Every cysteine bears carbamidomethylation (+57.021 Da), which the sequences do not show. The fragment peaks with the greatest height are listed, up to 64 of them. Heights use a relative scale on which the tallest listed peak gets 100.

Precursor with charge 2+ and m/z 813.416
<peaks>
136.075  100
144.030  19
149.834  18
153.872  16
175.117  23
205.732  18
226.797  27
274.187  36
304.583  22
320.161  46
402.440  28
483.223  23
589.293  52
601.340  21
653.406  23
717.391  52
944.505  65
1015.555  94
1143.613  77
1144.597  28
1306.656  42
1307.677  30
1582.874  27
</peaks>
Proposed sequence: GVYYQANIKGEEVR
Probability correct: 0.99
Alternative assignments: none
Elemental formula: C72H112N20O23; Theoretical neutral mass: 1624.8209 Da; Matched intensity: 69%; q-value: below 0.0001; Protein: Pescadillo homolog (NOP7, P53261); Protein positions: 185-198; Protein's organism: Saccharomyces cerevisiae; Observed mass: 1624.817 Da; Residues the ladder does not order: G1-Y3, N7-I8, G10-E12
Assigned peaks: immonium Y 136.075; y1 175.117; y2 274.187; b3 320.161; b4 483.223; y5 589.293; y6 717.391; y8 944.505; y9 1015.555; y10 1143.613; y11 1306.656

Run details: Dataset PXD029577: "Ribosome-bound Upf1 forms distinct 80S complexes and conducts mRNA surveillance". Organism of origin: Saccharomyces cerevisiae. The study asks when and how the nonsense-mediated mRNA decay factors Upf1, Upf2 and Upf3 associate with ribosomes in yeast. FLAG-tagged wild-type and mutant Upf proteins were immunopurified with their bound ribosomes, and the input and immunopurified ribosome fractions were analysed by mass spectrometry. Biological triplicates of each strain were measured in technical triplicate. RNase I-digested lysates; anti-FLAG immunopurification of ribosomes; sucrose cushion pelleting; short SDS-PAGE, in-gel trypsin digestion; nanoLC C18 reversed-phase, 60 min gradient; data-dependent HCD MS/MS on Orbitrap Fusion Lumos or Q Exactive. Sample conditions: method: Orbitrap Fusion Lumos, C-terminal FLAG tag dataset. Protease for the digest: trypsin.